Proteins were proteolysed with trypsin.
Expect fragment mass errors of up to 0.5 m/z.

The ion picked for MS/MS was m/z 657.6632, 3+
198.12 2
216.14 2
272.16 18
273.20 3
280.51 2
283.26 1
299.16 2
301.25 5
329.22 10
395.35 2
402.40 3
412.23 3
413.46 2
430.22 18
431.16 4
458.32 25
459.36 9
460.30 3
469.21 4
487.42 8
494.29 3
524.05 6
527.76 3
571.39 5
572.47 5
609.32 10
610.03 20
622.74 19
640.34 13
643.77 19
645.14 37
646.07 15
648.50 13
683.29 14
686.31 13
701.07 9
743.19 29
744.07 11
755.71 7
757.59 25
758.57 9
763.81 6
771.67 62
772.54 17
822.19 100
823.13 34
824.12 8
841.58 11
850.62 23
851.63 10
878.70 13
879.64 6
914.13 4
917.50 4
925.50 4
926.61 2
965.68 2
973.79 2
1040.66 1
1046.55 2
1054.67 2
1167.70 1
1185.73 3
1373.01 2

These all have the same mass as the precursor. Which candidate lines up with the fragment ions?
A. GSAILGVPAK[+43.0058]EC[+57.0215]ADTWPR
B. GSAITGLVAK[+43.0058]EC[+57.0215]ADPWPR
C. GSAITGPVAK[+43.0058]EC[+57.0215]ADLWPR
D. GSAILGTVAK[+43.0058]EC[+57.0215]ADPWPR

Option C. Totals of matched b and y ions: 11 for A, 14 for B, 26 for C and 10 for D.

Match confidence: 0.90
Matched peaks:
198.12 b3-H2O
216.14 b3
272.16 y2
301.25 a4
329.22 b4
412.23 b5-H2O
430.22 b5
431.16 b5 isotope
458.32 y3
459.36 y3 isotope
469.21 b6-H2O
487.42 b6
527.76 b11++
571.39 y4
609.32 y9++
643.77 b13++
645.14 y10++
683.29 b8
686.31 y5
701.07 b14++
743.19 y12++
757.59 b15++
771.67 y13++
822.19 y14++
841.58 b16-H2O++
850.62 b16++
878.70 y15++
914.13 y16++
917.50 y7
925.50 b10
926.61 b10 isotope
1046.55 y8